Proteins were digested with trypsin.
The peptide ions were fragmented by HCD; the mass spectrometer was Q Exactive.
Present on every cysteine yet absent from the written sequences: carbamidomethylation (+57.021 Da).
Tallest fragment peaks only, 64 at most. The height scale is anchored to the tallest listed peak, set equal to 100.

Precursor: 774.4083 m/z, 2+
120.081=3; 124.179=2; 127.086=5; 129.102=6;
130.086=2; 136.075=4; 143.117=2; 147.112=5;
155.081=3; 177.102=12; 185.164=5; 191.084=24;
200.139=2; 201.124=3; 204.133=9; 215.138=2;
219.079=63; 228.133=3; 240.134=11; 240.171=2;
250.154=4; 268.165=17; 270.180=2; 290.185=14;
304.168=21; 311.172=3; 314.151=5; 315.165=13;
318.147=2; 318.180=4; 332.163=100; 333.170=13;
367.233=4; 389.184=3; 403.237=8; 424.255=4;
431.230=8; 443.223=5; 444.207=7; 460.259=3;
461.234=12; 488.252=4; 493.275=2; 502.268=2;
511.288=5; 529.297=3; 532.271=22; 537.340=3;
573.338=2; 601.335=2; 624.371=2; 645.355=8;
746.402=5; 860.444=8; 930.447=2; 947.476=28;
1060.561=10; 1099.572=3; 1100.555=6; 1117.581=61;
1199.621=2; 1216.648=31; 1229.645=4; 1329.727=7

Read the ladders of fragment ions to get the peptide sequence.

The precursor ion at m/z 774.4083 carries charge 2+, so its neutral mass is 1546.802 Da.

y ladder, read from the C-terminal end, beginning with water plus a proton (19.018):
y1 147.112: +128.094 = K
y2 204.133: +57.021 = G
y4 461.234: +257.101 = a gap, perhaps A + W, or C(+57.02) + P, or E + Q
y5 532.271: +71.037 = A
y6 645.355: +113.084 = L/I
y7 746.402: +101.047 = T
y8 860.444: +114.042 = N
y9 947.476: +87.032 = S
y10 1060.561: +113.085 = L/I
y11 1117.581: +57.020 = G
y12 1216.648: +99.067 = V
y13 1329.727: +113.079 = L/I
The whole peptide (MH+) lies 218.08 above the last y ion, matching a gap, perhaps A + M(+15.99), or M + S

Reading the b ions from the N-terminus, with a proton (1.007) as the start:
b2 219.079: +218.072 = a gap, perhaps A + M(+15.99), or M + S
b3 332.163: +113.084 = L/I
b4 431.230: +99.067 = V
b5 488.252: +57.022 = G
b6 601.335: +113.083 = L/I

Reading, N- to C-terminus: [218.072]LVGLSNTLA[257.101]GK (unresolved stretches are given as masses). Each L may be isoleucine.

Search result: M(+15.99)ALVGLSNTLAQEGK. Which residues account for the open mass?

M(+15.99)A accounts for the 218.072 gap (calc. 218.073).
QE accounts for the 257.101 gap (calc. 257.101).
Whole peptide: calculated 1546.802 Da, measured 1546.802.

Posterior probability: 0.99
Explained peaks: y1-H2O = 129.102, y1-NH3 = 130.086, y1 = 147.112, b2-CH4SO = 155.081, a2 = 191.084, int. LS = 201.124, y2 = 204.133, int. TL = 215.138, b2 = 219.079, b3-CH4SO = 268.165, int. LVG = 270.180, a3 = 304.168, b3-H2O = 314.151, y3-H2O = 315.165, b3 = 332.163, b4-CH4SO = 367.233, a4 = 403.237, b5-CH4SO = 424.255, b4 = 431.230, y4-H2O = 443.223, y4-NH3 = 444.207, a5 = 460.259, y4 = 461.234, b5 = 488.252, y5 = 532.271, b6-CH4SO = 537.340, a6 = 573.338, b6 = 601.335, b7-CH4SO = 624.371, y6 = 645.355, y7 = 746.402, y8 = 860.444, y9-NH3 = 930.447, y9 = 947.476, y10 = 1060.561, y11-H2O = 1099.572, y11-NH3 = 1100.555, y11 = 1117.581, y12-NH3 = 1199.621, y12 = 1216.648, y13 = 1329.727